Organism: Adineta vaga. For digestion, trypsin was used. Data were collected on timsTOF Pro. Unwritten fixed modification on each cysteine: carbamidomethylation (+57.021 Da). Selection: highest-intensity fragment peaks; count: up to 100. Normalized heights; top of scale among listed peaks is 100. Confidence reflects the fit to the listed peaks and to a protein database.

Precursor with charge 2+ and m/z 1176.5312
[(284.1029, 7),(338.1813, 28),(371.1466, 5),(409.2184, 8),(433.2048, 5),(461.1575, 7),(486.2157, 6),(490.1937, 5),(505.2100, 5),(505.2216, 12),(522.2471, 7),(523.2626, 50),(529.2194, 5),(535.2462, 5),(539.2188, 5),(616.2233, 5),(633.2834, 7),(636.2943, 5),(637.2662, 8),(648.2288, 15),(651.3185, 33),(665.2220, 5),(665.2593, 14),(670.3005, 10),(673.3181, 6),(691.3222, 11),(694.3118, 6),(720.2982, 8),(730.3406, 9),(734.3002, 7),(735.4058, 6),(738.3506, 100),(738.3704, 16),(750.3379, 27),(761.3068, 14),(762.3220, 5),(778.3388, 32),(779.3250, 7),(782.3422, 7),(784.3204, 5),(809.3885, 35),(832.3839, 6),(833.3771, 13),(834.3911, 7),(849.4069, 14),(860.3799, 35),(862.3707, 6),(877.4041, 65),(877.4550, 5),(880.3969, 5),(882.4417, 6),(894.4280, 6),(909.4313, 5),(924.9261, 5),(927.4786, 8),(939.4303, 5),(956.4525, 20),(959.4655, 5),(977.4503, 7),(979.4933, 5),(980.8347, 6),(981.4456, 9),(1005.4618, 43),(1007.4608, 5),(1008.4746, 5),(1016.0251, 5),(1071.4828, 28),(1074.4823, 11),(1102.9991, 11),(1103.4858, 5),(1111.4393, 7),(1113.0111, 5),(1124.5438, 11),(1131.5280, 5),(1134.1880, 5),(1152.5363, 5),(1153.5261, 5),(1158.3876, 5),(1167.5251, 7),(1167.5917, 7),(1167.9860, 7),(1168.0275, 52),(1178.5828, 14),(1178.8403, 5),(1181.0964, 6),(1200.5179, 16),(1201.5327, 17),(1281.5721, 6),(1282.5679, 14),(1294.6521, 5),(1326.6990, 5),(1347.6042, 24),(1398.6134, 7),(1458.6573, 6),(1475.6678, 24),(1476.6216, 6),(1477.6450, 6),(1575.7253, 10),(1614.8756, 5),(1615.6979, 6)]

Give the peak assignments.
338.1813 [y2] | 409.2184 [y3] | 523.2626 [y4] | 651.3185 [y5] | 738.3506 [y6] | 809.3885 [y7] | 956.4525 [y8] | 1071.4828 [y9] | 1200.5179 [y10] | 1347.6042 [y11] | 1475.6678 [y12] | 981.4456 [y16^2] | 1074.4823 [y17^2] | 1102.9991 [y18^2] | 505.2216 [b4] | 665.2593 [b5] | 778.3388 [b6] | 877.4041 [b7] | 1005.4618 [b8] | 1152.5363 [b9] | 1281.5721 [b10] | 939.4303 [y8-NH3] | 1458.6573 [y12-NH3] | 648.2288 [b5-NH3] | 761.3068 [b6-NH3] | 860.3799 [b7-NH3] | 750.3379 [a6] | 849.4069 [a7] | 1167.5251 [precursor-H2O^2] | 1168.0275 [precursor-NH3^2] | 461.1575 [int. WNC]

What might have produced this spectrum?
FGWNCLVQFEDFASQNAYR (confidence 99%)

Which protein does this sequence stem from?
Malic enzyme (EDS130_LOCUS8638, A0A813XLK7, Adineta ricciae), residues 269 to 287; the same sequence is also encoded elsewhere (other genes: 1).

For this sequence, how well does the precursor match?
The computed m/z is 1176.5288; the error is therefore +2.1 ppm.